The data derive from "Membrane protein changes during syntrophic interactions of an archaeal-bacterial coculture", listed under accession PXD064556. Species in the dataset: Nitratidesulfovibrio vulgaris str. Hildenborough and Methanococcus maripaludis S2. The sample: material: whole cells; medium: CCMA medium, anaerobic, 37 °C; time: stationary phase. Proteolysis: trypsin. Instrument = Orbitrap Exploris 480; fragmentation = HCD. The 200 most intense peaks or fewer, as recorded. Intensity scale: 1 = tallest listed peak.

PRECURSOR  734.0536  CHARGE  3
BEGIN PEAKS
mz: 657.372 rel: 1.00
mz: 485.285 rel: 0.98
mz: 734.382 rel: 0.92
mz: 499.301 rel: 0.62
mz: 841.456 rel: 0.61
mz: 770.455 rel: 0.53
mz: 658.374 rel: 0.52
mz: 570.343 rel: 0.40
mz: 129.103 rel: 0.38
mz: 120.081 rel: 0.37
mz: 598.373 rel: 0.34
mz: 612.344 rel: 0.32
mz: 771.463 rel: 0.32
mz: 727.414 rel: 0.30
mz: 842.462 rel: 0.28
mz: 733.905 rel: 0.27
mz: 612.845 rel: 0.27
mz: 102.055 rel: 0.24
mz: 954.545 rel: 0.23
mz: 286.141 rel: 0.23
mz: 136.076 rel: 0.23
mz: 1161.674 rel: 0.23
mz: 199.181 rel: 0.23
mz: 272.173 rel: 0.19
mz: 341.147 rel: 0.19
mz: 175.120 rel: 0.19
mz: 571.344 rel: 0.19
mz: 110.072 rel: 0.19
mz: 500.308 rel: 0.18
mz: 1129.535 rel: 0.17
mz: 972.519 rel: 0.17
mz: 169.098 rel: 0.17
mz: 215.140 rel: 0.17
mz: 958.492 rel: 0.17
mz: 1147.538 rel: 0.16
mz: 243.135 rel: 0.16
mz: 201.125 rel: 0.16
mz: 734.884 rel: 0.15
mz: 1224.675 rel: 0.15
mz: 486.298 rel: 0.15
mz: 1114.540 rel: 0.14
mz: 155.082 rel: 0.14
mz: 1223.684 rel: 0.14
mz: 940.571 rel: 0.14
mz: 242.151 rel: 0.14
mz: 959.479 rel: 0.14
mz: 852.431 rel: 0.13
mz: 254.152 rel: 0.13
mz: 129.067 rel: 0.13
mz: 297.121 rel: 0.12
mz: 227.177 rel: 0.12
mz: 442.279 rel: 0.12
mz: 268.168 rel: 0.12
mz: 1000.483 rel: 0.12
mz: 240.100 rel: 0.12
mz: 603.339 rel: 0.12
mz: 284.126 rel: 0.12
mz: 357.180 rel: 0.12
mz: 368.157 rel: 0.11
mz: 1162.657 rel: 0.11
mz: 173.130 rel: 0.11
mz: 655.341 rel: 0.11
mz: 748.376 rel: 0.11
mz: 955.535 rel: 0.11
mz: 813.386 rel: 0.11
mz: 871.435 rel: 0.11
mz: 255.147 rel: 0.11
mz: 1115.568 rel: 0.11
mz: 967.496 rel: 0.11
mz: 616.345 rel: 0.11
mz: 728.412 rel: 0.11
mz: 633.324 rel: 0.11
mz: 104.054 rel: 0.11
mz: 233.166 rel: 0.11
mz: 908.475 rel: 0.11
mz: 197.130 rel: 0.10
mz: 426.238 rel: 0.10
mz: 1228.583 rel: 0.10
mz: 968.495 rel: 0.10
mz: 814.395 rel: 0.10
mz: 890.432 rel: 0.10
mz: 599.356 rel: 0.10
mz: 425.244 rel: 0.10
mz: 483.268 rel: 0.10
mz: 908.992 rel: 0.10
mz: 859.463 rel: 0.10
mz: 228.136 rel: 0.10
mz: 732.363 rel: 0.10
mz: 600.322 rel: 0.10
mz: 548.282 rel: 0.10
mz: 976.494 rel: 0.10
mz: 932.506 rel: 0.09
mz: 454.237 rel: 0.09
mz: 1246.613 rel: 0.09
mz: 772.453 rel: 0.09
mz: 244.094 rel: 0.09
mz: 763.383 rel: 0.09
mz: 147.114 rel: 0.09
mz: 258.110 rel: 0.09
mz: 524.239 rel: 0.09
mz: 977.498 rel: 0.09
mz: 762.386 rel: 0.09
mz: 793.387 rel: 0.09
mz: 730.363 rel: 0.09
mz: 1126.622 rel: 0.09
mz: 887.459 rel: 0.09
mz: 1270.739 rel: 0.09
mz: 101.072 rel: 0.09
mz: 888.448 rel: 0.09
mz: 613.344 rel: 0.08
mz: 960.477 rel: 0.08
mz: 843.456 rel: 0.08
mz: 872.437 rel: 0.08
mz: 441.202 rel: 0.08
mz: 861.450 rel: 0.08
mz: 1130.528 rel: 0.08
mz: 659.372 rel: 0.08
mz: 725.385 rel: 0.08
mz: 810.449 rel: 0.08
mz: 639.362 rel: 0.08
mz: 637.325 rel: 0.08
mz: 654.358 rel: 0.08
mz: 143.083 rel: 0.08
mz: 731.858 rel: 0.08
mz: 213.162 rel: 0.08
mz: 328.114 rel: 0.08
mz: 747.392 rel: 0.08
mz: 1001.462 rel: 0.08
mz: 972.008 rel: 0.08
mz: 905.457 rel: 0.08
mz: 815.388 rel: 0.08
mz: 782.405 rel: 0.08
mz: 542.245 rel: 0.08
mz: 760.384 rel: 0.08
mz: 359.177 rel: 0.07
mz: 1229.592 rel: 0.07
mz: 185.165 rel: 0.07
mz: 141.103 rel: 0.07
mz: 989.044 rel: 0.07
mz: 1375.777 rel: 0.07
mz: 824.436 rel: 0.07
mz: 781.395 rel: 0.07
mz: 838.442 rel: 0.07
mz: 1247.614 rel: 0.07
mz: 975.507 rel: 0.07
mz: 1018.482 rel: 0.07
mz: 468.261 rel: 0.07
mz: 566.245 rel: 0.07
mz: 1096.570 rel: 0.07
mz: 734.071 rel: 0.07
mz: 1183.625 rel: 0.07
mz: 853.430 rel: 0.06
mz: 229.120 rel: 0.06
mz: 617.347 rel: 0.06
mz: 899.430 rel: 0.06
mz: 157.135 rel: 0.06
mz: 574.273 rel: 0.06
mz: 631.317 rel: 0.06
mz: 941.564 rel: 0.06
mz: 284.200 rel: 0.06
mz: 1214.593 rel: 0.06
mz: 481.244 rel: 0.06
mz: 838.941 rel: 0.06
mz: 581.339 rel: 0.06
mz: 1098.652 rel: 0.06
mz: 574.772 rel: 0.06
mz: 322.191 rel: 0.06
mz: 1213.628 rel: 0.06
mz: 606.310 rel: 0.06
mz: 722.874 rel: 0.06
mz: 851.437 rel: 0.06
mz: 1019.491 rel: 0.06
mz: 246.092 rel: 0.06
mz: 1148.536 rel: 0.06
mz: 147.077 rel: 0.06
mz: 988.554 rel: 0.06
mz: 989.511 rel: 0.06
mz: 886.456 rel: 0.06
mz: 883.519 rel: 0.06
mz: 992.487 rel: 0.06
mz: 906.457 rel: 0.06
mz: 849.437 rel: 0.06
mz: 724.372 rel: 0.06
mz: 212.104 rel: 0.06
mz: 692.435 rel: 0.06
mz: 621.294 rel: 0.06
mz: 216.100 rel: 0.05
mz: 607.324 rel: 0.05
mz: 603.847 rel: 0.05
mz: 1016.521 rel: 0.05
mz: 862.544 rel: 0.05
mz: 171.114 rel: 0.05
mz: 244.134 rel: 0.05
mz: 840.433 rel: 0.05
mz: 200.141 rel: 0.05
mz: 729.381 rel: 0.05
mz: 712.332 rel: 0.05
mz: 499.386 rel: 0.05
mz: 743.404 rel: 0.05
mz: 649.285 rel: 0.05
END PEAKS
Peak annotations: 175.12 y1; 485.29 y4; 598.37 y5; 727.41 y6; 841.46 y7; 954.55 y8; 851.44 y14 2+; 972.01 y17 2+; 258.11 b2; 1018.48 b9; 1147.54 b10; 574.27 b10 2+; 1246.61 b11; 468.26 y4-NH3; 581.34 y5-NH3; 824.44 y7-NH3; 240.10 b2-H2O; 297.12 b3-H2O; 368.16 b4-H2O; 481.24 b5-H2O; 724.37 b7-H2O; 871.44 b8-H2O; 1000.48 b9-H2O; 1001.46 b9-NH3; 1129.54 b10-H2O; 1228.58 b11-H2O; 793.39 b14-NH3 2+; 849.44 b15-H2O 2+; 102.06 a1; 357.18 internal LNE; 454.24 internal NEIP; 101.07 immonium Q; 120.08 immonium F; 574.77 b10 2+ isotope; 728.41 y6 isotope; 842.46 y7 isotope; 872.44 b8-H2O isotope; 1019.49 b9 isotope; 1148.54 b10 isotope; 1229.59 b11-H2O isotope; 1247.61 b11 isotope
Likeliest peptide: EQGALDKFEEVLNEIPNVR, 90%
Error: +9.9 ppm
Explained intensity: 24%
Backbone bonds with an ion: 10 of 18
Organism: Methanococcus maripaludis
Neutral mass: 2199.139 Da
Likely interfering peptide: AAVFNLMGTAPGEGLLSAGGLPR, charge 3, m/z 733.73; its peaks: 143.08 b2; 242.15 b3; 272.17 y2; 442.28 y4; 499.30 y5; 570.34 y6; 616.35 b6; 657.37 y7; 747.39 b7; 770.46 y8; 905.46 b9; 940.57 y10; 976.49 b10; 1126.62 y12; 1223.68 y13